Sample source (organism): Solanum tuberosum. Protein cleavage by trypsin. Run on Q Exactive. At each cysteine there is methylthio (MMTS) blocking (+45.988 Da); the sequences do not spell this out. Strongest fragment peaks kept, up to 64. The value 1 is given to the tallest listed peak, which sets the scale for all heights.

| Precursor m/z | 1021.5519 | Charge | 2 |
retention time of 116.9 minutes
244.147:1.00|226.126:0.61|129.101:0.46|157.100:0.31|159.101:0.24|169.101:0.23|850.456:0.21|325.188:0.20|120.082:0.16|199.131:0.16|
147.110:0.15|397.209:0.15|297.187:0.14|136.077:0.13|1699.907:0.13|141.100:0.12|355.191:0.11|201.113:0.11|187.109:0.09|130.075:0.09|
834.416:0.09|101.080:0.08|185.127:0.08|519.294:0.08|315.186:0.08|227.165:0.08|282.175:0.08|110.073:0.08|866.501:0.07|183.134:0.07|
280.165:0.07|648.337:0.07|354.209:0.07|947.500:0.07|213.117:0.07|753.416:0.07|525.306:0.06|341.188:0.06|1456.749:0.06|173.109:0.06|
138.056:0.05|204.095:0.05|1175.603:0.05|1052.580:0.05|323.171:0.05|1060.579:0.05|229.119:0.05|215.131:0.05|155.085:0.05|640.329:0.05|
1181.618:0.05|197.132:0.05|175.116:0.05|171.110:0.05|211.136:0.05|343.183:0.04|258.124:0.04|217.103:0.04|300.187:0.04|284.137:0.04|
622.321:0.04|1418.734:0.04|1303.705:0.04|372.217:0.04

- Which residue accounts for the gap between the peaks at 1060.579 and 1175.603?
  Gap of 115.024 observed, consistent with residue mass 115.027 for aspartate (D).

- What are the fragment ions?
  y_1 = 147.110 | y_4 = 519.294 | y_5 = 648.337 | y_6 = 834.416 | y_7 = 947.500 | y_8 = 1060.579 | y_9 = 1175.603 | y_10 = 1303.705 | y_11 = 1418.734 | y_14 = 1699.907 | y_14++ = 850.456 | b_2 = 157.100 | b_4-H2O = 325.188 | a_2 = 129.101 | int PALD = 397.209 | int PALDK = 525.306 | int PALDKD = 640.329 | F immonium = 120.082

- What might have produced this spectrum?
  GVSVPALDKDILWEFQPK
ID confidence: near certain, 99%